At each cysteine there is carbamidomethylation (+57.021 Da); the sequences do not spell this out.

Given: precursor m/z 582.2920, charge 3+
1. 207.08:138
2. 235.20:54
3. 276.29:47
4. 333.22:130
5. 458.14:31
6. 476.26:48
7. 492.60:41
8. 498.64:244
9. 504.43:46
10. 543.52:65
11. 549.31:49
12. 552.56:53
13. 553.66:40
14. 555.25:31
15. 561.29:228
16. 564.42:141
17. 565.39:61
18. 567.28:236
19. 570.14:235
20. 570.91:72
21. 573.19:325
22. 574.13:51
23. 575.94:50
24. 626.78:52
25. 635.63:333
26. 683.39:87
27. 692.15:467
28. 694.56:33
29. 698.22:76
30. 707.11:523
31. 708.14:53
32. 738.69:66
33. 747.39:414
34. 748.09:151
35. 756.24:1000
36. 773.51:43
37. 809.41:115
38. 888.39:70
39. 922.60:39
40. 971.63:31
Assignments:
- a2, 207.08
- b2, 235.20
- y2, 333.22
- b4-H2O, 458.14
- b4, 476.26
- y12-H2O+++ or y12-NH3+++, 498.64
- y12+++, 504.43
- y8++, 543.52
- a5, 561.29
- y10++, 635.63
- y11++, 692.15
- b12++, 707.11
- y12++, 756.24
- y7, 971.63
Top hit: SFQLIANHEDKEWK
Match confidence: 0.90
Modified residues: none
Calculated monoisotopic mass: 1743.8580 Da
Precursor mass error: -2.2 ppm
Intensity explained: 56%
Observed mass: 1743.854 Da
Order not shown by the fragments: S1-F2, I5-A6, H8-E12, W13-K14

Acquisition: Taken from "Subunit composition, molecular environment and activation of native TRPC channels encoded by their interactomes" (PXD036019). The study covers Mus musculus and Rattus norvegicus. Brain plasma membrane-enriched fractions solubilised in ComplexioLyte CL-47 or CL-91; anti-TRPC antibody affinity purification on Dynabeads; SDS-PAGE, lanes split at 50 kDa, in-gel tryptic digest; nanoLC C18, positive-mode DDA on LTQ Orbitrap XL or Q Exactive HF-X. Proteolytic enzyme: trypsin. Fragment m/z values are accurate only to about 0.5.